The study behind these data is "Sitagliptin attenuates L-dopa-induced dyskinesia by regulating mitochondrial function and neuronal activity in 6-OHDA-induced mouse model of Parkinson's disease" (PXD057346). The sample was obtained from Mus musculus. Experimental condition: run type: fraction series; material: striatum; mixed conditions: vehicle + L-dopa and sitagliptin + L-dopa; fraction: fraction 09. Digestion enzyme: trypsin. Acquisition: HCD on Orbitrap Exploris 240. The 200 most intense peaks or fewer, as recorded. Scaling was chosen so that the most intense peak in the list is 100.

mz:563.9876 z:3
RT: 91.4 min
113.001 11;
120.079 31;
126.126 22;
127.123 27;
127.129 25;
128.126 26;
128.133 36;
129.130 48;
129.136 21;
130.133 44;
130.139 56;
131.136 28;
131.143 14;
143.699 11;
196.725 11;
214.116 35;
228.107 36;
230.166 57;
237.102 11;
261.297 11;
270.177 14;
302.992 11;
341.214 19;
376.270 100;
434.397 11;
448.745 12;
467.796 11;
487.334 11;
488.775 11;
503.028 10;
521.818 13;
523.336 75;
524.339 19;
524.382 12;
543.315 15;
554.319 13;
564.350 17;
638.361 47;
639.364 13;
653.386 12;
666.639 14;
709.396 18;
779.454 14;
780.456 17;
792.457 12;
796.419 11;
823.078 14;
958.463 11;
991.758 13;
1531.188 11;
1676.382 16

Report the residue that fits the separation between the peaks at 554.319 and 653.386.
Gap 99.067: valine (V), residue mass 99.068.

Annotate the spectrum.
376.27 = y1, 523.34 = y2, 638.36 = y3, 709.40 = y4, 214.12 = b2, 554.32 = b6, 653.39 = b7, 270.18 = int. GLV, 341.21 = int. VAGL, 120.08 = F immonium, 230.17 = tag ion, 126.13 = reporter ion, 127.12 = reporter ion, 127.13 = reporter ion, 128.13 = reporter ion, 128.13 = reporter ion, 129.13 = reporter ion, 129.14 = reporter ion, 130.13 = reporter ion, 130.14 = reporter ion, 131.14 = reporter ion, 131.14 = reporter ion, 524.34 = y2 M+1, 639.36 = y3 M+1

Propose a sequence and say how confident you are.
1) VNVAGLVLAGSADFK[TMT6plex], probability 0.99

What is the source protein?
Eukaryotic peptide chain release factor subunit 1 (Etf1, Q8BWY3), residues 219 to 233.

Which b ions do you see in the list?
b2, b6 and b7.

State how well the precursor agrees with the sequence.
That is an error of -15.0 ppm, since the calculated m/z is 563.9961.